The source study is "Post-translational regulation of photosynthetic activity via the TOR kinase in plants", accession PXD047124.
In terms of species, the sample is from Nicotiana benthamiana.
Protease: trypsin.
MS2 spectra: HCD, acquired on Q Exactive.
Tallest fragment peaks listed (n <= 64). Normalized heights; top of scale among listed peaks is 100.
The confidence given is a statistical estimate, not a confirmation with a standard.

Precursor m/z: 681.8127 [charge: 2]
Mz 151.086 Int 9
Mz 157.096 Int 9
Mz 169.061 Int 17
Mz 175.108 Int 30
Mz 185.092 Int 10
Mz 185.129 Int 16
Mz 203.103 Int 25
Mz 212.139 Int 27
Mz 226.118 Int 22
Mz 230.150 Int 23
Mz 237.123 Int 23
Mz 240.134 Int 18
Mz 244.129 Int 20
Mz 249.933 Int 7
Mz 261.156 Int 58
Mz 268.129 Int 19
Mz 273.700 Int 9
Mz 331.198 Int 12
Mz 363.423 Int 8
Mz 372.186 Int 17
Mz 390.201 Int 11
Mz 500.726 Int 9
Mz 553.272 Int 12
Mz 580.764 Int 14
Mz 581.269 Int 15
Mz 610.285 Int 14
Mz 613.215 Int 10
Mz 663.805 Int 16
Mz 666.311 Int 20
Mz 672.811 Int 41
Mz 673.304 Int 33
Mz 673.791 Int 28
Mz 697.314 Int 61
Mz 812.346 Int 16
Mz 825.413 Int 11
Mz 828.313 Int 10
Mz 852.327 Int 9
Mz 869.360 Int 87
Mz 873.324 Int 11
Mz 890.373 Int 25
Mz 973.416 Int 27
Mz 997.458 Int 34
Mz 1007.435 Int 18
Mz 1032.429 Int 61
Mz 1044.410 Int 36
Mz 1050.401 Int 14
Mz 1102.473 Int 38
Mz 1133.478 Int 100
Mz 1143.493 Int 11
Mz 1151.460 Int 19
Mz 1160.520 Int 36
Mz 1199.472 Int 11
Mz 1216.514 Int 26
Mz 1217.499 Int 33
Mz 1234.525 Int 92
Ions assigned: y2 +NK = 261.156, y3 +E = 390.201, y5 +GY = 610.285, y6 +S = 697.314, y10 = 1133.478, y11 +T = 1234.525, b2 +KT = 230.150, b6 = 666.311, b10 = 1102.473, b11 +N = 1216.514, y2-NH3 = 244.129, y3-H2O = 372.186, y11-NH3 = 1217.499, b2-H2O = 212.139, precursor-H2O++ = 672.811, precursor-NH3++ = 673.304
Leading candidate: KTSYGESGYENK
Confidence in the match: confident, 99%
PTMs: none
Elemental formula: C58H87N15O23
Calculated mass: 1361.6099 Da
Share of listed intensity explained: 44%
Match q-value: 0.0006
Peptide ends: one end was not made by the enzyme
Residues the ladder does not order: S3-E6, G8-Y9